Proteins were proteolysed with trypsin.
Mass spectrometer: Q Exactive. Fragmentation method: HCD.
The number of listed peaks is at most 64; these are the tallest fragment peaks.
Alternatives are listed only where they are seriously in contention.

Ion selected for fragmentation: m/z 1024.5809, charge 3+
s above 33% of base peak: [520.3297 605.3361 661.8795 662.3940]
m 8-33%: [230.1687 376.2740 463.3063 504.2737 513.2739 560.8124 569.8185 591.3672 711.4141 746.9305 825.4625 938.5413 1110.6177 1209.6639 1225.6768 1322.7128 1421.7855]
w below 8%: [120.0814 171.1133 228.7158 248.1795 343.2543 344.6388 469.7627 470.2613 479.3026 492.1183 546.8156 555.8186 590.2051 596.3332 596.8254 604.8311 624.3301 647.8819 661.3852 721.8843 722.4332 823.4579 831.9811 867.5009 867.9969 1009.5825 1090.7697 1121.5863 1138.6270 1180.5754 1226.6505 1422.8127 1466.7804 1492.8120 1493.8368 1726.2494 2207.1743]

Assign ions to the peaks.
int(VA) at 171.1133 | whole tag at 230.1687 | b1 at 343.2543 | y1 at 376.2740 | y2 at 463.3063 | b6++ at 469.7627 | b6++ iso1 at 470.2613 | b7-H2O++ at 504.2737 | b7++ at 513.2739 | y3 at 520.3297 | y9-H2O++ at 546.8156 | y9++ at 555.8186 | b8-H2O++ at 560.8124 | b8++ at 569.8185 | y4 at 591.3672 | b9-H2O++ at 596.3332 | b9++ at 605.3361 | b10++ at 661.8795 | y5 at 662.3940 | b11++ at 711.4141 | b4 at 722.4332 | b12++ at 746.9305 | y6 at 825.4625 | b14++ at 831.9811 | b15++ at 867.5009 | b15++ iso1 at 867.9969 | y7 at 938.5413 | y8 at 1009.5825 | y9 at 1110.6177 | b8 at 1138.6270 | b9 at 1209.6639 | y10 at 1225.6768 | y13 at 1466.7804

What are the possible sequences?
(tmt)-LHLETDSLALVALGALDTALYAAGSK(tmt)
Conf.: 0.90
Other contenders: none close

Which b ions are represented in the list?
b1, b4, b6, b7, b8, b9, b10, b11, b12, b14 and b15.